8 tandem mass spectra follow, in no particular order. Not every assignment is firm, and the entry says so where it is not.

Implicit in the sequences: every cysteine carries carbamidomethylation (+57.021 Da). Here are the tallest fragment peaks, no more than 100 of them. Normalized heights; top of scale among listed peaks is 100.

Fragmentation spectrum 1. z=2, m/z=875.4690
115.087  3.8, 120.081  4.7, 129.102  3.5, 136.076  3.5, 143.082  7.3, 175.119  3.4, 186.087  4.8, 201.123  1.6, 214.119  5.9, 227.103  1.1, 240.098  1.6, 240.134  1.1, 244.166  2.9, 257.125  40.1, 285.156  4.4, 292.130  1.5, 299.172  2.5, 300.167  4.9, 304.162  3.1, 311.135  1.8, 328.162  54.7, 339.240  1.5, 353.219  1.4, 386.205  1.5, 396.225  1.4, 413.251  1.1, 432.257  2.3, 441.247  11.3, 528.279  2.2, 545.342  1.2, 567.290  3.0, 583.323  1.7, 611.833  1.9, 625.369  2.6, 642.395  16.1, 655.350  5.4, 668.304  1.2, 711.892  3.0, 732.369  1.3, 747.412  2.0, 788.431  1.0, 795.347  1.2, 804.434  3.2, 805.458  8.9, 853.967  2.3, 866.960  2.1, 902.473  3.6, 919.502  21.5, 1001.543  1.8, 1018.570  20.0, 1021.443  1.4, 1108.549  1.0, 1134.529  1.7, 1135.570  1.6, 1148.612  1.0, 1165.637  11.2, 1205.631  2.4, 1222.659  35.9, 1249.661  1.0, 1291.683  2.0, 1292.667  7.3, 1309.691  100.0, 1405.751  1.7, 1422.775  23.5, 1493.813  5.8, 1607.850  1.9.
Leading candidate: (+42.01)-VN(+0.98)AISGFVNYPLKER
Posterior probability: 90%
Peak assignments: 120.081 = imm(F), 136.076 = imm(Y), 175.119 = y1+, 201.123 = internal IS, 214.119 = internal VN, 292.130 = internal SGF, 304.162 = y2+, 339.240 = internal PLK, 432.257 = y3+, 545.342 = y4+, 583.323 = y9++, 611.833 = y10++, 625.369 = y5-NH3+, 642.395 = y5+, 655.350 = y11++, 711.892 = y12++, 747.412 = y13++, 805.458 = y6+, 902.473 = y7-NH3+, 919.502 = y7+, 1001.543 = y8-NH3+, 1018.570 = y8+, 1148.612 = y9-NH3+, 1165.637 = y9+, 1222.659 = y10+, 1291.683 = y11-H2O+, 1292.667 = y11-NH3+, 1309.691 = y11+, 1405.751 = y12-NH3+, 1422.775 = y12+, 1493.813 = y13+

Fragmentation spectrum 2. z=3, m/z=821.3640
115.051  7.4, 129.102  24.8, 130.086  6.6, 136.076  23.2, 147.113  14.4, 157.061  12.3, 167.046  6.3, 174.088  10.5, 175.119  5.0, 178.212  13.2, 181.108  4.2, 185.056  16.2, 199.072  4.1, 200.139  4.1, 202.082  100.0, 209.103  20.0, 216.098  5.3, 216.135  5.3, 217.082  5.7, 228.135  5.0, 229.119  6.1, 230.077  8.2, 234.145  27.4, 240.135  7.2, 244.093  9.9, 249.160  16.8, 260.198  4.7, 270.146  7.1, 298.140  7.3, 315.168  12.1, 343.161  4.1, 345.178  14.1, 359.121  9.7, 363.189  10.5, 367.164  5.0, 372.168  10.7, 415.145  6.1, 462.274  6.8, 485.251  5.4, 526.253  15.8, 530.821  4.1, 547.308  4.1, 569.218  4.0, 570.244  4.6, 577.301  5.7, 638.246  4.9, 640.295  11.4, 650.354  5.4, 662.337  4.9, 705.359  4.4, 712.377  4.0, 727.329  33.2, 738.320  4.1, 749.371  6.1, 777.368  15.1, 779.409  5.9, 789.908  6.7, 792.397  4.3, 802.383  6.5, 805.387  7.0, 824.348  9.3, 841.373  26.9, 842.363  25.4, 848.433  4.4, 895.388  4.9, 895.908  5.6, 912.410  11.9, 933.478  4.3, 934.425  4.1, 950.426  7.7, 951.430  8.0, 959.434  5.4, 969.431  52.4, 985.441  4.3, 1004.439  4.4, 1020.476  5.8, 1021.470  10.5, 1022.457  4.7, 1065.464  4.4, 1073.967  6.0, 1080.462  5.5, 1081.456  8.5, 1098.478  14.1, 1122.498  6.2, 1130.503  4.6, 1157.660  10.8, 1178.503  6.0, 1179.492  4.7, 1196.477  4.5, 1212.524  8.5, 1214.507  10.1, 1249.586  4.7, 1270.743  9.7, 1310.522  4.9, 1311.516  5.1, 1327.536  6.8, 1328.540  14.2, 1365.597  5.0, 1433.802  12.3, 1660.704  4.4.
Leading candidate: unassigned

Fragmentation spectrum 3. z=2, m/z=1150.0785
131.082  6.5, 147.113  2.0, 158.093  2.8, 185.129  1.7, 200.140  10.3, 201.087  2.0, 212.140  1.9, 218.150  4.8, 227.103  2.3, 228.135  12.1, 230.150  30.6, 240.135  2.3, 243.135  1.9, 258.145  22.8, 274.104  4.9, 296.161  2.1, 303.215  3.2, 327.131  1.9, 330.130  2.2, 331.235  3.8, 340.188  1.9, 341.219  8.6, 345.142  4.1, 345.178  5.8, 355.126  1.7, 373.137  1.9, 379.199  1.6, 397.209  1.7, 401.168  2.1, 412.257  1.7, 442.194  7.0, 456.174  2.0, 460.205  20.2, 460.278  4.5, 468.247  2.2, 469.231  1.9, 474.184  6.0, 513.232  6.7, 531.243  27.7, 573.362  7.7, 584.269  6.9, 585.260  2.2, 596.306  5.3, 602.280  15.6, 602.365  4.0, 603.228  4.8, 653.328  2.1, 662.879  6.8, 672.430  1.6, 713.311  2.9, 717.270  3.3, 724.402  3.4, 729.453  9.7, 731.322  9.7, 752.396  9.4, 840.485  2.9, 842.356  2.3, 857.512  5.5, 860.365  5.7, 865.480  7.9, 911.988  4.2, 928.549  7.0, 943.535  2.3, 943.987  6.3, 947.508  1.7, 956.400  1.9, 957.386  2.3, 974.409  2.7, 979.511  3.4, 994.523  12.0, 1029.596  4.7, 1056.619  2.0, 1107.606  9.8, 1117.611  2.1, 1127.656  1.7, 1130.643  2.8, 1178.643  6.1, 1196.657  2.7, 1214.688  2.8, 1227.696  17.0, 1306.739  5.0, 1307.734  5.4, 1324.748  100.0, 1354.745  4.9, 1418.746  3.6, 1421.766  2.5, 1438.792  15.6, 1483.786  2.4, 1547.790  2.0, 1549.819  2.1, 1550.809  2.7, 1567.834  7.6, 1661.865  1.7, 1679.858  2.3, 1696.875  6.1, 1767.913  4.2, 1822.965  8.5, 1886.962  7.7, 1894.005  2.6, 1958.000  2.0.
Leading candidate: (+42.01)-TVSMAAEENPPTTAQGVLEIAK
Posterior probability: 99%
Peak assignments: 147.113 = y1+, 200.140 = y2-H2O+, 218.150 = y2+, 243.135 = b2+, 296.161 = internal PPT, 330.130 = internal AEE, 331.235 = y3+, 355.126 = internal EEN-H2O, 373.137 = internal EEN, 397.209 = internal PPTT, 401.168 = internal AAEE, 460.278 = y4+, 468.247 = internal PPTTA, 573.362 = y5+, 596.306 = internal PPTTAQ, 662.879 = y13++, 672.430 = y6+, 729.453 = y7+, 840.485 = y8-NH3+, 857.512 = y8+, 928.549 = y9+, 1029.596 = y10+, 1130.643 = y11+, 1227.696 = y12+, 1306.739 = y13-H2O+, 1307.734 = y13-NH3+, 1324.748 = y13+, 1421.766 = y14-NH3+, 1438.792 = y14+, 1549.819 = y15-H2O+, 1550.809 = y15-NH3+, 1567.834 = y15+, 1679.858 = y16-NH3+, 1696.875 = y16+, 1767.913 = y17+

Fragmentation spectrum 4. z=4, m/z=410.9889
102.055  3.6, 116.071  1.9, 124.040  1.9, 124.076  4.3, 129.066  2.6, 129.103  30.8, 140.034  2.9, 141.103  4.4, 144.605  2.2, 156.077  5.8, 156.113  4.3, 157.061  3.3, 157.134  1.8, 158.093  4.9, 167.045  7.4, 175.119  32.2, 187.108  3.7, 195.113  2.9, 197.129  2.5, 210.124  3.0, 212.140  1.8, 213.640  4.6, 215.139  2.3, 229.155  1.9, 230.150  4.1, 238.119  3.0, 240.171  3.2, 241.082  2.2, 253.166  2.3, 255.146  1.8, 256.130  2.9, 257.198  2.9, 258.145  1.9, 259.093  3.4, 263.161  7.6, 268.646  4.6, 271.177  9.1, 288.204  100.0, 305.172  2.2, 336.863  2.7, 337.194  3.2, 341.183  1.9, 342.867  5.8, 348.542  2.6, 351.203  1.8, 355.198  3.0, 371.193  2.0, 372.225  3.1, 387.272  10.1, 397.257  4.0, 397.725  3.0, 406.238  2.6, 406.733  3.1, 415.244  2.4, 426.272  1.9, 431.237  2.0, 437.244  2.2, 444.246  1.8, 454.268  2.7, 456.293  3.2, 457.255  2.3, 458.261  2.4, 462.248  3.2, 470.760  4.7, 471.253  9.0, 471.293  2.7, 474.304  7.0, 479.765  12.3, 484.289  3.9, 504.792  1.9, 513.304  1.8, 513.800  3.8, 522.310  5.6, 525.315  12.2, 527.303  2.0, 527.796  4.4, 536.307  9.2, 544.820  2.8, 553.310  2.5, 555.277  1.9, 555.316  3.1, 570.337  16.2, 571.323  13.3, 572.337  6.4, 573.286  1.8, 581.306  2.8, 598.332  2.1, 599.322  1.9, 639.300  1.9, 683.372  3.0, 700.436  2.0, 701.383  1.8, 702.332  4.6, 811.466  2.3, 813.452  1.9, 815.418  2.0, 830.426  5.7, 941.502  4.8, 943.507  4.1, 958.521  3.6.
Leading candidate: no reliable match

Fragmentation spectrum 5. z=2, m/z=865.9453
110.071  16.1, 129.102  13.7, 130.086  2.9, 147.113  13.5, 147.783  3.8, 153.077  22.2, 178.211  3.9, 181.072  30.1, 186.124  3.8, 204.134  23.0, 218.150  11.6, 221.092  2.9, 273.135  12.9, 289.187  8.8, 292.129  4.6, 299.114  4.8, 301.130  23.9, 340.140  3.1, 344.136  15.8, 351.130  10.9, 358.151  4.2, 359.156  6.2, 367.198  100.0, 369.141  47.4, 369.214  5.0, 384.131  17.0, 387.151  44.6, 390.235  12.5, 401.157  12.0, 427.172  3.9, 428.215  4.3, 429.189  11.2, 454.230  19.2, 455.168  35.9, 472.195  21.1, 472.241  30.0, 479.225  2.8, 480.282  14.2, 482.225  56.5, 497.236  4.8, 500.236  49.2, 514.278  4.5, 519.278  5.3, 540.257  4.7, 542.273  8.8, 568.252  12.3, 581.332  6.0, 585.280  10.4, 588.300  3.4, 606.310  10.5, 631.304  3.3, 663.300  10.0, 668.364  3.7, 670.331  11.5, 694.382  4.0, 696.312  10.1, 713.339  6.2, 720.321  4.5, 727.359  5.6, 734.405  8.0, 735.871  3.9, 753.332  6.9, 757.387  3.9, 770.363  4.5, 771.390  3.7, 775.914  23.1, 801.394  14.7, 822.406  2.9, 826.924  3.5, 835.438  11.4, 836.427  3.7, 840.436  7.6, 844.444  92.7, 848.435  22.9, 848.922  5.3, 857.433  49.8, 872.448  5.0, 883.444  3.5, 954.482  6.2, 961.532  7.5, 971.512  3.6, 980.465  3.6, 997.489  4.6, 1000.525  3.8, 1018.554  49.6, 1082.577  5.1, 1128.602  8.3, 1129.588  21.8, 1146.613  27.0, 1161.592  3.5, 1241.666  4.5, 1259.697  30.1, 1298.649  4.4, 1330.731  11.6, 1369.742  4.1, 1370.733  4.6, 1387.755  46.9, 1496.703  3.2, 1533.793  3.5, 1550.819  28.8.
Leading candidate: (+42.01)-HYGALQGLNKSETAAK with an M+1 precursor
Posterior probability: 99%
Peak assignments: 110.071 = imm(H), 129.102 = y1-H2O+, 130.086 = y1-NH3+, 147.113 = y1+, 218.150 = y2+, 289.187 = y3+, 292.129 = internal YGA, 390.235 = y4+, 519.278 = y5+, 588.300 = y6-H2O+, 606.310 = y6+, 694.382 = y14++, 734.405 = y7+, 775.914 = y15++, 961.532 = y9+, 1018.554 = y10+, 1128.602 = y11-H2O+, 1129.588 = y11-NH3+, 1146.613 = y11+, 1259.697 = y12+, 1330.731 = y13+, 1369.742 = y14-H2O+, 1370.733 = y14-NH3+, 1387.755 = y14+, 1533.793 = y15-NH3+, 1550.819 = y15+

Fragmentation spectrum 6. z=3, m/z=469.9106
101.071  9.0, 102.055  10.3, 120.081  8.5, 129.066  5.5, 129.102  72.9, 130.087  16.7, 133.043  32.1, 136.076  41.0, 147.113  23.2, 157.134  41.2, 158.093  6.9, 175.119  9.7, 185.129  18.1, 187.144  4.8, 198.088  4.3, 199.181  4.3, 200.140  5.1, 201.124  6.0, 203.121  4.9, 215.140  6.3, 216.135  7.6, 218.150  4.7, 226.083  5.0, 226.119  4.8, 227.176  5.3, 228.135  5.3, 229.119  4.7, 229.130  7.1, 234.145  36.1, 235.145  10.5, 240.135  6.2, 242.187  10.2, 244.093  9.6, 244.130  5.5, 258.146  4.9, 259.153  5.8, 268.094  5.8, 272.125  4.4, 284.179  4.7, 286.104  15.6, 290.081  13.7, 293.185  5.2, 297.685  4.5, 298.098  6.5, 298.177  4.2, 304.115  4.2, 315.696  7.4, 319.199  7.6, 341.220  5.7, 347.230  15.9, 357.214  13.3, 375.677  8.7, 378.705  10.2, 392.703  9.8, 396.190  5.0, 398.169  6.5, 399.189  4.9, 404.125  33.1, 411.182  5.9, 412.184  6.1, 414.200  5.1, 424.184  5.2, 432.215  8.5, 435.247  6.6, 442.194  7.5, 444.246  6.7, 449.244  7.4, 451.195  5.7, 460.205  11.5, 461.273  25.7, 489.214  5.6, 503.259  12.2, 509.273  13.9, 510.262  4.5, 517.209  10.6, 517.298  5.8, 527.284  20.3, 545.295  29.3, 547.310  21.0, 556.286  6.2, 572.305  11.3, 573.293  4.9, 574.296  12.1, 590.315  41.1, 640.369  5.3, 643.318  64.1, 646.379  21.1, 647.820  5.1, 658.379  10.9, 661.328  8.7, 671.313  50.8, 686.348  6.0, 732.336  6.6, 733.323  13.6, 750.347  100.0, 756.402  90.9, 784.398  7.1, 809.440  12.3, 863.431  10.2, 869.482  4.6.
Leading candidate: LKDSTLCENLSK
Posterior probability: 99%
Peak assignments: 102.055 = imm(E), 129.102 = y1-H2O+, 130.087 = y1-NH3+, 133.043 = imm(C(cam)), 147.113 = y1+, 216.135 = y2-H2O+, 234.145 = y2+, 235.145 = y2+ isotope, 242.187 = b2+, 286.104 = internal DST-H2O, 304.115 = internal DST, 347.230 = y3+, 357.214 = b3+, 375.677 = y6++, 404.125 = internal CEN, 432.215 = y7++, 444.246 = b4+, 461.273 = y4+, 517.209 = internal LCEN, 517.298 = a5+, 527.284 = b5-H2O+, 545.295 = b5+, 572.305 = y5-H2O+, 573.293 = y5-NH3+, 590.315 = y5+, 640.369 = b6-H2O+, 647.820 = y11++, 658.379 = b6+, 732.336 = y6-H2O+, 733.323 = y6-NH3+, 750.347 = y6+, 863.431 = y7+

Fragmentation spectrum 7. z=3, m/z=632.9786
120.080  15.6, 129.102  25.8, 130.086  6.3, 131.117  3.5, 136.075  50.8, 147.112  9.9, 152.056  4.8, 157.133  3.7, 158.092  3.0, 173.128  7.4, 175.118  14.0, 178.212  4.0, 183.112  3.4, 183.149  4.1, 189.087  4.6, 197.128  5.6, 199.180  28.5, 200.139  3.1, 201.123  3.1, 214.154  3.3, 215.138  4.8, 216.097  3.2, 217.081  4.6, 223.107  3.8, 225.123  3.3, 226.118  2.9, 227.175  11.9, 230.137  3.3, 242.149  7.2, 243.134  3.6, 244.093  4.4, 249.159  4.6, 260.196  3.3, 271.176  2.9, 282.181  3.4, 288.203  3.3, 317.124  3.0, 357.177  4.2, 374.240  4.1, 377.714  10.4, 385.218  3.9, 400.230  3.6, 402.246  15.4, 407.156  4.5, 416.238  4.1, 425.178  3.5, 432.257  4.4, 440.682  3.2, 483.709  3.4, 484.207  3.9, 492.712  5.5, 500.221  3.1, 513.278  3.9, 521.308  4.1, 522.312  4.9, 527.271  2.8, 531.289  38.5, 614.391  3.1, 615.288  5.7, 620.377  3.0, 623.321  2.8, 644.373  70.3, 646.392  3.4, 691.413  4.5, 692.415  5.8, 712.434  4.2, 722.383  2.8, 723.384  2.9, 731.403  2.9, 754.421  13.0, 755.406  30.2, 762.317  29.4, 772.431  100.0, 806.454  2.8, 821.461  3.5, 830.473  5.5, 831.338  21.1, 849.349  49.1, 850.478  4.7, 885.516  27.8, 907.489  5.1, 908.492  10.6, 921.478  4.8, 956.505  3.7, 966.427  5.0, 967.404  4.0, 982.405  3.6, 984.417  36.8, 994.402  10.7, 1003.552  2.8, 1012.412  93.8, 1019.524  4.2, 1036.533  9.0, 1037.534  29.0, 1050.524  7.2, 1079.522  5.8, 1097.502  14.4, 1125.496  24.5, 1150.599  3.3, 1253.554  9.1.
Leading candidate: NNRDFN(+0.98)SYIQLENLR
Posterior probability: 70%
Other contenders: N(+0.98)NRDFNSYIQLENLR, 25%
Too few site-determining ions to place the modification firmly.
Peak assignments, assuming the first: 120.080 = imm(F), 136.075 = imm(Y), 158.092 = y1-NH3+, 175.118 = y1+, 214.154 = internal IQ-CO, 215.138 = internal LE-CO, 216.097 = internal EN-CO, 225.123 = internal LE-H2O, 242.149 = internal IQ, 243.134 = internal LE, 244.093 = internal EN, 271.176 = y2-NH3+, 288.203 = y2+, 357.177 = internal LEN, 377.714 = y6-H2O++, 385.218 = y3-NH3+, 402.246 = y3+, 425.178 = b7++, 500.221 = b4+, 513.278 = y4-H2O+, 531.289 = y4+, 644.373 = y5+, 754.421 = y6-H2O+, 755.406 = y6-NH3+, 762.317 = b6+, 772.431 = y6+, 831.338 = b7-H2O+, 849.349 = b7+, 885.516 = y7+, 984.417 = a8+, 994.402 = b8-H2O+, 1012.412 = b8+, 1097.502 = a9+, 1125.496 = b9+, 1253.554 = b10+

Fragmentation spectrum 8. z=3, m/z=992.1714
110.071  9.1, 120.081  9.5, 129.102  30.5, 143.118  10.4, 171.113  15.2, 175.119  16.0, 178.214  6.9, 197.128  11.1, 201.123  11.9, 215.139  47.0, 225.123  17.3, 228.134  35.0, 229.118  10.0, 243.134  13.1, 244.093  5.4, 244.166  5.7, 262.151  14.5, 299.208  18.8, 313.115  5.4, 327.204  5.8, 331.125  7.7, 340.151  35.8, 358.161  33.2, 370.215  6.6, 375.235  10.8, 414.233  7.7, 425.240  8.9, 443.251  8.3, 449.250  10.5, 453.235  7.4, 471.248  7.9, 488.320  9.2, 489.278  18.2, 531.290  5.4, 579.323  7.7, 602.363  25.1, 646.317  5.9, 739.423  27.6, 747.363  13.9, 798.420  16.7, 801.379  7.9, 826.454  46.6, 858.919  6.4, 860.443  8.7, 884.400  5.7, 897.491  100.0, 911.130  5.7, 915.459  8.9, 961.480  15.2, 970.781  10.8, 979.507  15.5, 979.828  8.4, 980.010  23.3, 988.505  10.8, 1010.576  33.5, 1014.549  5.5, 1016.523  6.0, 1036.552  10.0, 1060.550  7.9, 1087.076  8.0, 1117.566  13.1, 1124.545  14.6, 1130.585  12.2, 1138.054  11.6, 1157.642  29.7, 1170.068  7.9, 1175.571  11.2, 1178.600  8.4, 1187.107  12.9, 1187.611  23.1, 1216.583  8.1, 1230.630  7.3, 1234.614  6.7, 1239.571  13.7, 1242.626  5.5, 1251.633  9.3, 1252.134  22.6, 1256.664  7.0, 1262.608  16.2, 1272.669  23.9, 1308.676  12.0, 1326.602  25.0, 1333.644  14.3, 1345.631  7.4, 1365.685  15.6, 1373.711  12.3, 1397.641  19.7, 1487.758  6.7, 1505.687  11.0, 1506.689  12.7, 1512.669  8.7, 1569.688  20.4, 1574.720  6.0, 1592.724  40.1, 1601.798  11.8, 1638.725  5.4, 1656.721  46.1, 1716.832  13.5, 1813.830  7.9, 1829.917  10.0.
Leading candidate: unassigned

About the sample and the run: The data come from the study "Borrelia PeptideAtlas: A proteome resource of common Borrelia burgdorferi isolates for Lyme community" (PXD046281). The analysed material came from Borreliella burgdorferi.